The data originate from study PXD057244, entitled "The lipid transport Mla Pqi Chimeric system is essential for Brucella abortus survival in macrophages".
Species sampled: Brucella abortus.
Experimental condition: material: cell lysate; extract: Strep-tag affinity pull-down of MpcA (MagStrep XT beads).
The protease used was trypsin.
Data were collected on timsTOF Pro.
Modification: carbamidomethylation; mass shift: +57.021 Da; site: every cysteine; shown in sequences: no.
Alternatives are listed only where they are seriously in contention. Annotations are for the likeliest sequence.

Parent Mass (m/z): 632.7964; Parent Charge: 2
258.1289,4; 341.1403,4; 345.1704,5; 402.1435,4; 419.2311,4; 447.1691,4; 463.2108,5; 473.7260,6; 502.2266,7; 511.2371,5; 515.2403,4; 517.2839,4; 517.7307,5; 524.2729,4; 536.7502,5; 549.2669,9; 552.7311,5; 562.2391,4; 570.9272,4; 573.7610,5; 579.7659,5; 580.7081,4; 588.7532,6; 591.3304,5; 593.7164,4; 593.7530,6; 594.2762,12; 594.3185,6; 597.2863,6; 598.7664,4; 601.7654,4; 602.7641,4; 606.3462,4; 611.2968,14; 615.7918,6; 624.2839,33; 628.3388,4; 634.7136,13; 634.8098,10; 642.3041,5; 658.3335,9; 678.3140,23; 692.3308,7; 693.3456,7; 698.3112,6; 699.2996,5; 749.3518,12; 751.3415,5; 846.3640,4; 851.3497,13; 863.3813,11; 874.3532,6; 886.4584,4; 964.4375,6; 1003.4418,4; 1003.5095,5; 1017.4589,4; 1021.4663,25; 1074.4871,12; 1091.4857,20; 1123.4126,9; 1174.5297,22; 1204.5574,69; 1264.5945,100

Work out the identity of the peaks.
  1264.5945 precursor
  624.2839 precursor-NH3^2
  1021.4663 y10
  678.3140 y6
  1074.4871 y11-H2O
  749.3518 y7
  863.3813 y8
  549.2669 y5
  502.2266 y10-H2O^2
  964.4375 y9
  698.3112 b8-H2O
  473.7260 y9-H2O^2
  588.7532 y12-NH3^2
  597.2863 y12^2
  511.2371 y10^2
  699.2996 b8-NH3
  1003.4418 y10-H2O
  846.3640 y8-NH3

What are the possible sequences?
ATAGTNAEMAAEK (0.99)

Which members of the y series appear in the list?
y5, y6, y7, y8, y9, y10 and y12.

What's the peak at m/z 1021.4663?
It is y10 at m/z 1021.4663: the last 10 residues (GTNAEMAAEK), charge 1+.

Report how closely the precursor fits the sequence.
The theoretical value, m/z 632.7955, yields a relative error of +1.4 ppm.

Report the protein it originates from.
S4 domain protein (BruAb1_1753, Q57BB3), residues 2 to 14.